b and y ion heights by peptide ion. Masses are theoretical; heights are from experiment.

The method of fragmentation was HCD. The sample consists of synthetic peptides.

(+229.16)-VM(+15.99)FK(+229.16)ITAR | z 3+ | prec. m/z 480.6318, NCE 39
175.119, 100 "y1"
246.156, 15 "y2"
329.239, 35 "b1"
347.204, 9 "y3"
409.276, 7 "y5++"
460.288, 15 "y4"
482.811, 25 "y6++"
490.804, 23 "b4++"
547.346, 10 "b5++"
556.328, 6 "y7++"
597.870, 12 "b6++"
633.388, 7 "b7++"
817.546, 1 "y5"

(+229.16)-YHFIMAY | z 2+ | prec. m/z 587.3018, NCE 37
182.081, 11 "y1"
253.118, 7 "y2"
393.234, 10 "b1"
395.726, 14 "b4++"
461.246, 1 "b5++"
530.292, 100 "b2"
677.361, 59 "b3"
790.445, 14 "b4"
921.485, 3 "b5"

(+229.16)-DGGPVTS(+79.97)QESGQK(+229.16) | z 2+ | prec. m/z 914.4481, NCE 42
345.197, 100 "b1"
376.276, 88 "y1"
402.219, 31 "b2"
459.240, 79 "b3"
504.334, 16 "y2"
556.293, 40 "b4"
561.356, 36 "y3"
648.388, 59 "y4"
655.361, 64 "b5"
756.409, 15 "b6"
777.430, 22 "y5"
905.489, 8 "y6"

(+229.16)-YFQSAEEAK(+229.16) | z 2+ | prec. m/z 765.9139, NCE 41
376.276, 45 "y1"
393.234, 100 "b1"
447.313, 42 "y2"
540.302, 49 "b2"
576.355, 24 "y3"
668.361, 40 "b3"
705.398, 15 "y4"
755.393, 30 "b4"
776.435, 13 "y5"
826.430, 16 "b5"
863.467, 19 "y6"
955.472, 23 "b6"
991.526, 6 "y7"
1084.515, 16 "b7"
1138.594, 9 "y8"
1155.552, 4 "b8"

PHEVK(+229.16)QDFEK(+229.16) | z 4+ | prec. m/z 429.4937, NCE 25
232.119, 1 "b4++"
235.119, 15 "b2"
274.167, 3 "b5+++"
316.854, 6 "b6+++"
326.697, 3 "y3++"
355.196, 34 "b7+++"
364.162, 5 "b3"
376.276, 75 "y1"
404.219, 3 "b8+++"
410.748, 33 "b5++"
447.233, 1 "b9+++"
463.230, 3 "b4"
474.777, 18 "b6++"
505.318, 72 "y2"
532.290, 100 "b7++"
605.825, 23 "b8++"
652.387, 8 "y3"
767.414, 4 "y4"

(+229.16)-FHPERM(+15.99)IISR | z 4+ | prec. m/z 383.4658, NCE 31
175.119, 19 "y1"
257.652, 13 "b2++"
262.151, 20 "y2"
299.503, 6 "b5+++"
339.855, 7 "y8+++"
370.700, 2 "b4++"
375.235, 22 "y3"
377.239, 100 "b1"
396.231, 2 "y6++"
448.751, 2 "b5++"
460.753, 15 "y7++"
488.319, 9 "y4"
509.279, 26 "y8++"
514.298, 41 "b2"

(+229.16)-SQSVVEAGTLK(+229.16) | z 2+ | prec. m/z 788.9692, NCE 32
317.202, 47 "b1"
376.276, 100 "y1"
445.261, 50 "b2"
489.360, 36 "y2"
532.293, 64 "b3"
590.407, 20 "y3"
631.361, 100 "b4"
647.429, 68 "y4"
718.466, 81 "y5"
730.430, 77 "b5"
847.509, 69 "y6"
859.472, 77 "b6"
930.509, 40 "b7"
946.577, 67 "y7"
987.531, 17 "b8"
1045.646, 19 "y8"
1088.578, 24 "b9"
1132.677, 27 "y9"
1201.663, 14 "b10"
1260.736, 13 "y10"

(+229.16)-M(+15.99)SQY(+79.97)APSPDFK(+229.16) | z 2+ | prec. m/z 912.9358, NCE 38
376.276, 39 "y1"
377.206, 15 "b1"
464.238, 4 "b2"
523.344, 100 "y2"
592.296, 7 "b3"
638.371, 4 "y3"
735.424, 51 "y4"
822.456, 8 "y5"
835.326, 5 "b4"
906.363, 3 "b5"
919.509, 43 "y6"
990.546, 11 "y7"
1233.575, 2 "y8"
1302.527, 1 "b9"
1448.666, 2 "y10"

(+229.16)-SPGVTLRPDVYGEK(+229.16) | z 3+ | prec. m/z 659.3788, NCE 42
253.163, 17 "y2++"
317.202, 100 "b1"
376.276, 97 "y1"
470.793, 8 "b7++"
471.276, 33 "b3"
505.318, 19 "y2"
562.340, 58 "y3"
570.345, 48 "b4"
576.832, 51 "b9++"
626.367, 7 "b10++"
653.372, 20 "y9++"
671.393, 55 "b5"
703.896, 6 "y10++"
725.403, 47 "y4"
781.941, 11 "y12++"
784.477, 16 "b6"
800.930, 10 "b13++"
824.472, 41 "y5"
830.467, 31 "y13++"
939.498, 11 "y6"
1036.551, 46 "y7"
1505.853, 8 "y11"

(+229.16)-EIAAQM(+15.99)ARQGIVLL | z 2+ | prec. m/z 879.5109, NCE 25
245.186, 4 "y2"
344.254, 2 "y3"
359.213, 19 "b1"
472.297, 16 "b2"
543.334, 11 "b3"
614.371, 8 "b4"
651.345, 3 "b10++"
707.887, 33 "b11++"
742.430, 6 "b5"
757.422, 77 "b12++"
813.964, 100 "b13++"
869.557, 5 "y8"
889.465, 3 "b6"
960.502, 3 "b7"
1016.592, 4 "y9"
1144.651, 6 "y10"
1215.688, 4 "y11"
1286.725, 8 "y12"
1399.809, 8 "y13"
1414.767, 3 "b11"

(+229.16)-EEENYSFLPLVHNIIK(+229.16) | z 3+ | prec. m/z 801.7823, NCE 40
359.213, 17 "b1"
376.276, 100 "y1"
427.276, 20 "y5++"
476.811, 2 "y6++"
488.255, 25 "b2"
489.360, 86 "y2"
581.879, 3 "y8++"
602.444, 52 "y3"
617.298, 34 "b3"
716.487, 75 "y4"
731.341, 91 "b4"
853.546, 38 "y5"
894.404, 51 "b5"
901.452, 1 "b13++"
952.614, 7 "y6"
981.436, 94 "b6"
1065.698, 3 "y7"
1128.505, 69 "b7"
1162.751, 12 "y8"
1241.589, 40 "b8"
1338.641, 2 "b9"
1451.726, 4 "b10"
1550.794, 2 "b11"

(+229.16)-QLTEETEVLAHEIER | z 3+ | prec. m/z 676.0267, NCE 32
175.119, 18 "y1"
342.177, 35 "y5++"
358.229, 9 "b1"
377.696, 26 "y6++"
417.246, 15 "y3"
434.238, 26 "y7++"
471.313, 12 "b2"
483.772, 18 "y8++"
546.288, 32 "y4"
548.293, 6 "y9++"
572.361, 18 "b3"
598.817, 9 "y10++"
663.338, 3 "y11++"
683.347, 76 "y5"
701.403, 35 "b4"
740.896, 6 "b11++"
754.384, 100 "y6"
805.417, 12 "b12++"
830.446, 44 "b5"
861.959, 3 "b13++"
867.468, 76 "y7"
926.481, 9 "b14++"
931.493, 21 "b6"
966.537, 26 "y8"
1060.536, 74 "b7"
1095.579, 12 "y9"
1159.604, 32 "b8"
1196.627, 9 "y10"
1272.688, 9 "b9"
1343.726, 9 "b10"

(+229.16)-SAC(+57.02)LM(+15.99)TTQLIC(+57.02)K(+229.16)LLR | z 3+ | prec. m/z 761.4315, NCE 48
175.119, 69 "y1"
288.203, 13 "y2"
317.202, 51 "b1"
379.776, 3 "y4++"
388.239, 53 "b2"
401.287, 9 "y3"
459.791, 3 "y5++"
516.333, 15 "y6++"
548.270, 100 "b3"
636.905, 7 "y8++"
661.354, 50 "b4"
687.429, 18 "y9++"
737.952, 3 "y10++"
758.545, 4 "y4"
808.389, 4 "b5"
918.576, 12 "y5"
1031.660, 12 "y6"
1144.744, 8 "y7"
1272.802, 4 "y8"
1373.850, 3 "y9"